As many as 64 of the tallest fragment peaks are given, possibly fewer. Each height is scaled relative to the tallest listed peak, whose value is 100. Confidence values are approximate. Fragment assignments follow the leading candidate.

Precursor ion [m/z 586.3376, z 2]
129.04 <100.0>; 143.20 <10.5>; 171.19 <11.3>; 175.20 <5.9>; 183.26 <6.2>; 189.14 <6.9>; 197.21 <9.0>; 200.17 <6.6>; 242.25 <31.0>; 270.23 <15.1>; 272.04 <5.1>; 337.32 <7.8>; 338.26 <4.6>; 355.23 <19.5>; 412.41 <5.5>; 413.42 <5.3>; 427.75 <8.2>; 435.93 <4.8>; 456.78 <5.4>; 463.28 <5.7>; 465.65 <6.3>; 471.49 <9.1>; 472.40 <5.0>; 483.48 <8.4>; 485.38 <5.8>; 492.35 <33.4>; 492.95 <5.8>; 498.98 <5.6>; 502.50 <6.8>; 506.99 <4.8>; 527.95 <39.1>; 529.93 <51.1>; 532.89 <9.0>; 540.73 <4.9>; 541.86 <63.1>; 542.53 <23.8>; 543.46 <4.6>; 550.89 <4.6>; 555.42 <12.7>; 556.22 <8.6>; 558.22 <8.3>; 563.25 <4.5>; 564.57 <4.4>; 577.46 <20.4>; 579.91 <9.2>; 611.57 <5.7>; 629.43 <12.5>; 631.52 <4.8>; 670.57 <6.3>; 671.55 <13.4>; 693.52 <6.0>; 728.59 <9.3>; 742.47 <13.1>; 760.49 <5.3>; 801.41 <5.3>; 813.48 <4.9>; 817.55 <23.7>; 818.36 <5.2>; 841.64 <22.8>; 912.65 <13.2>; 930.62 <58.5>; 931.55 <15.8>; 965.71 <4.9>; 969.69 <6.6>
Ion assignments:
ion	m/z
y2+	189.14
y6+	502.50
y7+	631.52
y8+	760.49
y9+	817.55
y10+	930.62
y11++	529.93
b2+	242.25
b4+	412.41
b6+	670.57
b9+	912.65
b10++	492.35
b11++	541.86
y2-H2O+	171.19
y6-NH3+	485.38
y8-H2O+	742.47
b3-H2O+	337.32
b10-H2O+	965.71
parent-H2O++	577.46
y9+ isotope	818.36
y10+ isotope	931.55
Candidate: IKIGEEGGKAVA (secure)
Theoretical neutral mass: 1170.6608 Da
Precursor error: -0.2 ppm
Share of listed intensity explained: 45%
Backbone bonds with an ion: 9 of 11
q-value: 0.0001
Protein match: Ubiquinol-cytochrome c reductase iron-sulfur subunit (petA, A0A1S1PAB1)
Organism: Methylorubrum extorquens
Observed mass: 1170.661 Da
Residues the ladder does not order: G7-K9

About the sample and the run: The sample under study is from Methylorubrum extorquens PA1. Conditions of this sample: strain: PA1; material: bacterial cells. The proteins underwent trypsin digestion. Mass spectrometer Orbitrap Fusion, fragmentation HCD. The fragment scans are low resolution (about ±0.5 m/z).